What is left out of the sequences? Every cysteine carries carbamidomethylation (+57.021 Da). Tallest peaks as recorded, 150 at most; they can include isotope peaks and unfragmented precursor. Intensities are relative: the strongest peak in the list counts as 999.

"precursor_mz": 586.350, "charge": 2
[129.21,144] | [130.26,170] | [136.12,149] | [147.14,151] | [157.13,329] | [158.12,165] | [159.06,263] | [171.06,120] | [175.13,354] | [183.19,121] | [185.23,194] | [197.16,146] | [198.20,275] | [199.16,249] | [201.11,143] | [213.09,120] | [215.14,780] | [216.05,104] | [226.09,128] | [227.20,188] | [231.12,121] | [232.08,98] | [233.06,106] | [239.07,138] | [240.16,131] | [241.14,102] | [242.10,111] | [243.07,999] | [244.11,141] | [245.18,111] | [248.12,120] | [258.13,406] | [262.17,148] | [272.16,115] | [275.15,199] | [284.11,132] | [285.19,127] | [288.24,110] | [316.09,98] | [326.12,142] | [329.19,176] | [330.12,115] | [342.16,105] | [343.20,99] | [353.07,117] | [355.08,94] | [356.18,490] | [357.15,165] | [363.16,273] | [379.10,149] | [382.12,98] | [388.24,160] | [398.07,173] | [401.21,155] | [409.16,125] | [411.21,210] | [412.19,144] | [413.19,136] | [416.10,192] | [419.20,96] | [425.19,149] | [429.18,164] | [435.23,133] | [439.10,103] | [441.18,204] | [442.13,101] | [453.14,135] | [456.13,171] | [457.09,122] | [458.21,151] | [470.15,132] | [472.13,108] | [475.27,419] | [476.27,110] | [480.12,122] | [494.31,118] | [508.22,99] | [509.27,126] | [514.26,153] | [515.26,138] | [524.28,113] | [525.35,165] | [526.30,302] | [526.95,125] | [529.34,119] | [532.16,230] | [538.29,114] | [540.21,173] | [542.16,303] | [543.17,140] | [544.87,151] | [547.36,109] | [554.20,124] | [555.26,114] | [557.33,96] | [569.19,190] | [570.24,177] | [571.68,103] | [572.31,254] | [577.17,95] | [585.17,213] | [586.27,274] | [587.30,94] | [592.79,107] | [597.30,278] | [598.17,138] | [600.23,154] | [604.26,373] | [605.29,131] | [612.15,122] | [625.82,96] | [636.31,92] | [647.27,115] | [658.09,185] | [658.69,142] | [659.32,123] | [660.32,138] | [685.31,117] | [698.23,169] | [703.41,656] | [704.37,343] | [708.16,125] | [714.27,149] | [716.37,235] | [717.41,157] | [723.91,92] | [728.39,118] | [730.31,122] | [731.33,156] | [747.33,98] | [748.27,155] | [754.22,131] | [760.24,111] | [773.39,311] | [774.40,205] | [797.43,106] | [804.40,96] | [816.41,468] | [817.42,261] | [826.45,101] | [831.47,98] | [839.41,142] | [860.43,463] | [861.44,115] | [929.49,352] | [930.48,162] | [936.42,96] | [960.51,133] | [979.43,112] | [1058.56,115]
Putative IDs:
#1 LELLVESLQK | confident
PTMs: none
Calculated mass: 1170.6860 Da
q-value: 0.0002
From protein: 4-hydroxythreonine-4-phosphate dehydrogenase (pdxA, Q10ZN5)
Precursor neutral mass: 1170.685 Da
Order taken from the database: none
Fragment annotation: 147.14 (y1), 275.15 (y2), 388.24 (y3), 475.27 (y4), 604.26 (y5), 703.41 (y6), 816.41 (y7), 929.49 (y8), 1058.56 (y9), 243.07 (b2), 356.18 (b3), 258.13 (y2-NH3), 458.21 (y4-NH3), 215.14 (a2), 357.15 (b3 isotope), 476.27 (y4 isotope), 605.29 (y5 isotope), 704.37 (y6 isotope), 817.42 (y7 isotope), 930.48 (y8 isotope)

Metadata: The sample under study is from Trichodesmium erythraeum IMS101. Recorded for this sample: strain: IMS101. Proteins were subjected to digestion with trypsin. The mass spectrometer was Orbitrap Fusion. Fragment tolerance: 0.5 m/z.